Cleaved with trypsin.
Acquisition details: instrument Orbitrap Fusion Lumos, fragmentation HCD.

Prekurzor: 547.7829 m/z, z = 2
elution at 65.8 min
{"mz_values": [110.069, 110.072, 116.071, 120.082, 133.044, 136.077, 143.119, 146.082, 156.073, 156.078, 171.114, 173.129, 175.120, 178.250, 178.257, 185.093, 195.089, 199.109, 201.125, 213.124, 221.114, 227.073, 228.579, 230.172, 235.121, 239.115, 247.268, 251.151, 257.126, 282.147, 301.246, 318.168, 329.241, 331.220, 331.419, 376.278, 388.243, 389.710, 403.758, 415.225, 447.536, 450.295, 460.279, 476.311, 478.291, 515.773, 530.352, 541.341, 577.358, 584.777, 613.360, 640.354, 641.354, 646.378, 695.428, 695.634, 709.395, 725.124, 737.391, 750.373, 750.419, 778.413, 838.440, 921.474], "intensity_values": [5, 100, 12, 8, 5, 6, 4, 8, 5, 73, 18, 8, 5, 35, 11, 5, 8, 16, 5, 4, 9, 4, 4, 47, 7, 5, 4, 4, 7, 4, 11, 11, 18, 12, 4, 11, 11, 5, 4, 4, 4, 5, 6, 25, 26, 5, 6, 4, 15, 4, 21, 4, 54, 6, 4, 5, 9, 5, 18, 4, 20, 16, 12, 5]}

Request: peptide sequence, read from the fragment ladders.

The precursor sits at m/z 547.7829 with charge 2+, so the neutral mass is 1093.551 Da.

The b series is read from the N-terminus and starts from a proton (1.007):
b1 329.241: +328.234 = V with the terminal +229.16
b2 476.311: +147.070 = F
b3 577.358: +101.047 = T
b4 737.391: +160.033 = C(+57.02)
b5 838.440: +101.049 = T
Difference between MH+ less water and the last b ion: 238.11 = possibly H + T (order not shown)

These singly charged ions give only part of the sequence: [+229.1629]-VFTC[+57.0215]T[238.11 Da].

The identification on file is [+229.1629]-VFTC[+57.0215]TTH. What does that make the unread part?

- TH: calculated 238.107, observed 238.11
The whole peptide comes to 1093.543 Da, against 1093.551 measured.

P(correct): 0.98
Peaks accounted for:
156.078 y1
257.126 y2
329.241 b1
476.311 b2
577.358 b3
737.391 b4
838.440 b5
239.115 y2-H2O
921.474 b6-H2O
301.246 a1
709.395 a4
110.072 imm(H)
120.082 imm(F)
133.044 imm(C(cam))
230.172 tag ion